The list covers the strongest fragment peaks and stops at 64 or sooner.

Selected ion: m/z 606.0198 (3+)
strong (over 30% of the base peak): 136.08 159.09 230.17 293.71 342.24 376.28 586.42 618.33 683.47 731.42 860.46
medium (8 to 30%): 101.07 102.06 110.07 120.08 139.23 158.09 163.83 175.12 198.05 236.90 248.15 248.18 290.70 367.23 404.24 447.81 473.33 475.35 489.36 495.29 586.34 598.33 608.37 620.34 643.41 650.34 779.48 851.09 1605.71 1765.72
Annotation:
376.28,y1 +K[TMT6plex]
489.36,y2 +L
586.42,y3 +P
293.71,y3^2
683.47,y4 +P
342.24,y4^2
404.24,b2 +[TMT6plex]-SS
618.33,b4 +VD
731.42,b5 +L
860.46,b6 +E
102.06,imm. E
159.09,imm. W
230.17,whole tag
First choice: [TMT6plex]-SSVDLEWSPPLK[TMT6plex] (prob. 0.99)
Calculated monoisotopic mass: 1815.0184 Da
Precursor error: +10.5 ppm
Share of listed intensity explained: 58%
Backbone bonds with an ion: 8 of 11
Source protein: Titin (Ttn, A2ASS6)

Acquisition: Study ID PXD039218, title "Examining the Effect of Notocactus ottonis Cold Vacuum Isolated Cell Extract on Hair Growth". The sample: organism: Mus musculus; material: skin; treatment: vehicle (propylene glycol, ethanol, water); time: 1 week; fraction: 4. The peptides result from digestion with trypsin. MS2 spectra: HCD, acquired on Q Exactive.